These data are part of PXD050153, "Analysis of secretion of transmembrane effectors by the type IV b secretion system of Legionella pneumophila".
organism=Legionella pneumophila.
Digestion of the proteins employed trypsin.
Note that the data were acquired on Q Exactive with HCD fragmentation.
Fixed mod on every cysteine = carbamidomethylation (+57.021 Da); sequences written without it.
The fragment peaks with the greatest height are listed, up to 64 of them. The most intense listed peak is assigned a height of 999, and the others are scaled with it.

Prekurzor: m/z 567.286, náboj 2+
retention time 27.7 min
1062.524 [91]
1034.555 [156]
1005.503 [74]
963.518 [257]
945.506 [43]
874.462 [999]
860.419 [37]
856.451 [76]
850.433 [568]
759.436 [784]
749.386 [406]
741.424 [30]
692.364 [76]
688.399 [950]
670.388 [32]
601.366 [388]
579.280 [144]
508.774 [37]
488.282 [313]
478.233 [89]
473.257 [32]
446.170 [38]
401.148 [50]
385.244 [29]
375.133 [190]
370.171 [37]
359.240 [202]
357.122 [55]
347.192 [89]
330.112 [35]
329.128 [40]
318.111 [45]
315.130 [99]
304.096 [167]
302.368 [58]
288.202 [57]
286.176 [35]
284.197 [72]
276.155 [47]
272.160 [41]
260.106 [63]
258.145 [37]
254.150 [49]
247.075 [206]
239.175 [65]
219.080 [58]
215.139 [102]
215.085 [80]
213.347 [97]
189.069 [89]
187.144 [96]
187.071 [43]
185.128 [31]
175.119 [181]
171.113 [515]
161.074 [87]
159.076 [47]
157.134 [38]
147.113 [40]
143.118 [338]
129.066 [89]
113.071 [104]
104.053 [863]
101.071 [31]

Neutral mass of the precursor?
1132.557 Da, obtained as 2 × (m/z − 1.00728).

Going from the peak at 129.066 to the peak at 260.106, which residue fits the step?
The observed gap, 131.040, agrees with the residue mass of methionine (M), 131.040.

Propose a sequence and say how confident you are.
{"AGMDASLEALR": "99%"}

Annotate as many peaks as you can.
a(2)+: 101.071
Imm-M: 104.053
b(2)+: 129.066
internal-AL-CO: 157.134
internal-AS: 159.076
internal-GM-CO: 161.074
y(1)+: 175.119
internal-AL: 185.128
internal-DA: 187.071
internal-GM: 189.069
internal-MD-CO: 219.080
internal-MD: 247.075
internal-ASL-H2O: 254.150
b(3)+: 260.106
internal-ASL: 272.160
y(2)+: 288.202
internal-GMD: 304.096
internal-MDA: 318.111
b(4)-H2O+: 357.122
y(3)+: 359.240
b(4)+: 375.133
b(5)+: 446.170
y(4)+: 488.282
y(5)+: 601.366
y(6)-H2O+: 670.388
y(6)+: 688.399
y(7)-H2O+: 741.424
y(7)+: 759.436
y(8)-H2O+: 856.451
y(8)+: 874.462
y(9)+: 1005.503
y(10)+: 1062.524

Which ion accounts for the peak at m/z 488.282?
The peak at m/z 488.282 is the ion y(4)+, which here means the last 4 residues (EALR), charge 1+.

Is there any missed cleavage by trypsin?
No, none.